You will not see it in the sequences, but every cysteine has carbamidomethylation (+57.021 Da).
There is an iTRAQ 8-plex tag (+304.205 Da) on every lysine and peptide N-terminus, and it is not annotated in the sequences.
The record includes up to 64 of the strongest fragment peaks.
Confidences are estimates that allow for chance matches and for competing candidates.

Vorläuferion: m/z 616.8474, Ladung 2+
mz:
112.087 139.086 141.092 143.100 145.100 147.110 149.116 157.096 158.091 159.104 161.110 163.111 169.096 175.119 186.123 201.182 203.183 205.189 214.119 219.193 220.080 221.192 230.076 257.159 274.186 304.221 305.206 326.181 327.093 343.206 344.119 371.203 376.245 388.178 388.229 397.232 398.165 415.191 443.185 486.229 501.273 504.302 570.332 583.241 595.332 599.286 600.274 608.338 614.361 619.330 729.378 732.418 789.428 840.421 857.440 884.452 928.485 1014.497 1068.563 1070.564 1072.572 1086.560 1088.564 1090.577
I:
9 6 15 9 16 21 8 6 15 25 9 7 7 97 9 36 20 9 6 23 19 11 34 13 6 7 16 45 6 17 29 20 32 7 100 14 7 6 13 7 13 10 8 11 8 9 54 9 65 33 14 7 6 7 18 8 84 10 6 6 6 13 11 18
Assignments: 112.087 (immonium R-NH3), 158.091 (y1-NH3), 175.119 (y1), 214.119 (y4-NH3 2+), 326.181 (y3-NH3), 343.206 (y3), 376.245 (b1), 501.273 (y5), 504.302 (b2), 608.338 (p-NH3 2+), 614.361 (y6), 619.330 (b3), 729.378 (y7), 732.418 (b4), 789.428 (b5), 840.421 (y8-NH3), 857.440 (y8)
Suggested sequence: AQDLGTPAR (0.99)
Mods: only the fixed ones
Formula: C45[13C]7H89N16[15N]O17
Share of listed intensity explained: 34%
Bonds covered: 7 of 8
Taxon: Penaeus vannamei

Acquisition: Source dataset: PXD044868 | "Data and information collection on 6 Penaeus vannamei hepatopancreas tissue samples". organism=Penaeus vannamei. Sample conditions: material: hepatopancreas; treatment: white spot syndrome virus infection; time: 12 h post infection. Digestion protease: trypsin. Analysis was carried out on Q Exactive HF.